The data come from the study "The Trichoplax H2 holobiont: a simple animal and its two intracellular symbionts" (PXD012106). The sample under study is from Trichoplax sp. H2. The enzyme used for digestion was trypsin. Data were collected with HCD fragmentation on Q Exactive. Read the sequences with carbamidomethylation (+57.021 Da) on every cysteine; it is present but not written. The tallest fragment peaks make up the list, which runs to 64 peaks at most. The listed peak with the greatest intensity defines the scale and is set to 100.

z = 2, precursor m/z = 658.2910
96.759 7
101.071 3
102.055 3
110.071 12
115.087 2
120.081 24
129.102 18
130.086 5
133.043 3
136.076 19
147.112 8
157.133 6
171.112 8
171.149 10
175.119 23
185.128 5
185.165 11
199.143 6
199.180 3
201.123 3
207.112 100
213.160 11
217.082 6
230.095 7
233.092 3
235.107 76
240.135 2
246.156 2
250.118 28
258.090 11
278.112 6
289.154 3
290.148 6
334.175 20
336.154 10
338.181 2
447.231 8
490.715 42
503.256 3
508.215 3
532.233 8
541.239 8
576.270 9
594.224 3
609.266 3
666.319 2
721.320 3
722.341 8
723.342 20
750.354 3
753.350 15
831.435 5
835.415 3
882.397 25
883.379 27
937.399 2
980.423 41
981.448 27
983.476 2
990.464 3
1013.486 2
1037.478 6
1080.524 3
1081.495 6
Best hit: SFTPCFESNAR
Confidence: very high
Formula: C56H82N16O19S
Mass error: +0.9 ppm
Cleavages seen: 8 of 10
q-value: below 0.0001
Observed mass: 1314.567 Da
Stretches of unproven order: S1-F2, S8-N9
Ion assignments: 175.119 -> y1+ +R, 246.156 -> y2+ +A, 447.231 -> y4+ +SN, 576.270 -> y5+ +E, 723.342 -> y6+ +F, 883.379 -> y7+ +C, 980.423 -> y8+ +P, 490.715 -> y8++, 541.239 -> y9++ +T, 235.107 -> b2+ +SF, 336.154 -> b3+ +T, 532.233 -> y9-H2O++, 207.112 -> a2+, 217.082 -> internal ES, 230.095 -> internal PC-CO, 258.090 -> internal PC, 102.055 -> Imm-E, 120.081 -> Imm-F, 133.043 -> Imm-C(cam)